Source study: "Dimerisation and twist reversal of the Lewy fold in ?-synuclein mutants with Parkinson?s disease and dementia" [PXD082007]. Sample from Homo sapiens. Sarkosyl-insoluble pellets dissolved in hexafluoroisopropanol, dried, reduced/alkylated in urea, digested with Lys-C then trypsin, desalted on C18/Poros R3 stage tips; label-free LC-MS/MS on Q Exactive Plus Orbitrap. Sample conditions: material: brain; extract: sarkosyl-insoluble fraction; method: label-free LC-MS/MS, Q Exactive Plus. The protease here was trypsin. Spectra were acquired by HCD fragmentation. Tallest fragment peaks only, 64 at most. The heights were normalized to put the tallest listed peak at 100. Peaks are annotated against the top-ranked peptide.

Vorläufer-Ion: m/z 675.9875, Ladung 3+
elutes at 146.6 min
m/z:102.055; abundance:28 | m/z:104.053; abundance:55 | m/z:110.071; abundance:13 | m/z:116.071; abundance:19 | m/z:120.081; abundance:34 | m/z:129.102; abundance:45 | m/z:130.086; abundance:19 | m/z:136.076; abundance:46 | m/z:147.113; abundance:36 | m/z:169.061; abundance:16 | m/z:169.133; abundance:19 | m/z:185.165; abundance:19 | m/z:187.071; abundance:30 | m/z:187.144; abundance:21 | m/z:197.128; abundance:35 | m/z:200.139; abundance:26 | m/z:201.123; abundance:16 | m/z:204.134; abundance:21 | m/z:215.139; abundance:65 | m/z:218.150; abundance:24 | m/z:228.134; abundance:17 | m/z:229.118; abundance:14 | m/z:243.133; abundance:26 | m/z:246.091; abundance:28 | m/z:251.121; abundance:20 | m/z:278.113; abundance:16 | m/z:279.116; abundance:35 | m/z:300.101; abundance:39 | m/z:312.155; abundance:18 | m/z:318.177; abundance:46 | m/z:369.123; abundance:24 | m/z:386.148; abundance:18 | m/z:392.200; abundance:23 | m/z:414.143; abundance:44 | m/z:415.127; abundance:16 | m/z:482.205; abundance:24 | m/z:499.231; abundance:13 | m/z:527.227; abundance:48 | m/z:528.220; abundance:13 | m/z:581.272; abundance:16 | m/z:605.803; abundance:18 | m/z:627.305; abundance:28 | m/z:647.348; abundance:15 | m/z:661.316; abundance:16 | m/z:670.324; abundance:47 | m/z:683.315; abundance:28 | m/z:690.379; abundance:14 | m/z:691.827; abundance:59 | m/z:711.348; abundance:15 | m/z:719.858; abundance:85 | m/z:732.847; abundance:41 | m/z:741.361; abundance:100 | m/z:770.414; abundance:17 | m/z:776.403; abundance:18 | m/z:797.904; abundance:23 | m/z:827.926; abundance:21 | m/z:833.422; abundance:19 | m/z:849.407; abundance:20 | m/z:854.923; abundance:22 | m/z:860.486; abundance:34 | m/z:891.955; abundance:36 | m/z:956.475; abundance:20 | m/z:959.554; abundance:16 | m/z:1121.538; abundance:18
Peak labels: y1 +K at 147.113 | y2 +G at 204.134 | y11++ at 627.305 | y12++ +E at 691.827 | y13++ +V at 741.361 | y14++ +I at 797.904 | y15++ +N at 854.923 | b2 +EG at 187.071 | y1-H2O at 129.102 | y1-NH3 at 130.086 | y12-NH3++ at 683.315 | b2-H2O at 169.061 | b3-H2O at 300.101 | b4-H2O at 414.143 | b4-NH3 at 415.127 | b5-H2O at 527.227 | a1 at 102.055 | int(NI-CO) at 200.139 | int(VE-CO) at 201.123 | int(NI) at 228.134 | int(VE) at 229.118 | int(MN) at 246.091 | immonium M at 104.053 | immonium F at 120.081
Top candidate: EGMNIVEAMERFGSRN[+0.9840]GK (75%) or EGMNIVEAMERFGSR[+0.9840]NGK (15%)
The doubt is over which residue is modified.
Protein: Peptidyl-prolyl cis-trans isomerase A (PPIA, P62937)
Precursor neutral mass: 2024.941 Da